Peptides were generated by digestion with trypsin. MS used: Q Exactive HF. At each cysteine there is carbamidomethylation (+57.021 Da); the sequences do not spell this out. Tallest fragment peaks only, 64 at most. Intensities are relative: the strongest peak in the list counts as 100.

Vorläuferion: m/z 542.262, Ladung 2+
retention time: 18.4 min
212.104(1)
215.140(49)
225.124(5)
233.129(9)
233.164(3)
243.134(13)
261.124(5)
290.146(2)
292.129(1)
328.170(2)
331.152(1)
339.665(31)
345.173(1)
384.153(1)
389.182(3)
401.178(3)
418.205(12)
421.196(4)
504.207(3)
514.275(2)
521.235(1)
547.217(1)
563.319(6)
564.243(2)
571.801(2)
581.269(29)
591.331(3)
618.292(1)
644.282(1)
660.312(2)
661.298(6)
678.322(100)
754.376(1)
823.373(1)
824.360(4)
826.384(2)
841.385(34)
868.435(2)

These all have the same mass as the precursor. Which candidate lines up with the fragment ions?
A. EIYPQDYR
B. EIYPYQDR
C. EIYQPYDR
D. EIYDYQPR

B: EIYPYQDR.

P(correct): 99%
Fragment matches:
* 290.146 = y2
* 418.205 = y3
* 581.269 = y4
* 678.322 = y5
* 339.665 = y5^2
* 841.385 = y6
* 421.196 = y6^2
* 243.134 = b2
* 401.178 = y3-17
* 564.243 = y4-17
* 660.312 = y5-18
* 661.298 = y5-17
* 331.152 = y5-17^2
* 823.373 = y6-18
* 824.360 = y6-17
* 225.124 = b2-18
* 215.140 = a2
* 233.129 = YP-28 internal
* 261.124 = YP internal
* 292.129 = YQ internal
* 389.182 = PYQ internal
* 504.207 = PYQD internal